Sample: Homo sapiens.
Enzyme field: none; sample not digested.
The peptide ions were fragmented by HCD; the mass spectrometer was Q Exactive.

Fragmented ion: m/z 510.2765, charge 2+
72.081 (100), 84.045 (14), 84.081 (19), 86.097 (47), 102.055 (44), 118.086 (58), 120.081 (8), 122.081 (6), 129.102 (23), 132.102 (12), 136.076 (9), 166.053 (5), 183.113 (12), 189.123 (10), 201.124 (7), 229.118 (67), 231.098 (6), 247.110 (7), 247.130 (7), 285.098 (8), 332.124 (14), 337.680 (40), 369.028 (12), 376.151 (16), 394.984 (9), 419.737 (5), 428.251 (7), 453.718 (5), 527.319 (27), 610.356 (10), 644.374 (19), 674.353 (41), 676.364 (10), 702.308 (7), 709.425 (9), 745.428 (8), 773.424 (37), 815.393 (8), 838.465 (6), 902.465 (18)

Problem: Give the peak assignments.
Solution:
  72.081 immonium V
  229.118 y2-H2O+
  118.086 y1+
  86.097 immonium L/I
  102.055 immonium E
  674.353 b6+
  337.680 b6++
  773.424 b7+
  527.319 b5+
  84.081 immonium K-NH3
  902.465 b8+
  376.151 internal M[Oxidation]VE
  84.045 immonium E-H2O
  610.356 b6-CH4SO+
  709.425 b7-CH4SO+
  745.428 a7+
  247.130 y2+
  428.251 b4+
  247.110 internal VM[Oxidation]
  838.465 b8-CH4SO+

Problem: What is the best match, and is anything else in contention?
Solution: KEGLVM[Oxidation]VEV 0.99

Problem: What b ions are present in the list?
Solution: b4, b5, b6, b7 and b8.

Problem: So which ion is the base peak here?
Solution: What appears at m/z 72.081 is immonium V, namely the immonium ion of valine.

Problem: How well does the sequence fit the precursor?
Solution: By calculation the m/z is 510.2757, which means an error of +1.5 ppm.

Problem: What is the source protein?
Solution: Staphylococcal nuclease domain-containing protein 1 (SND1, Q7KZF4), residues 857 to 865.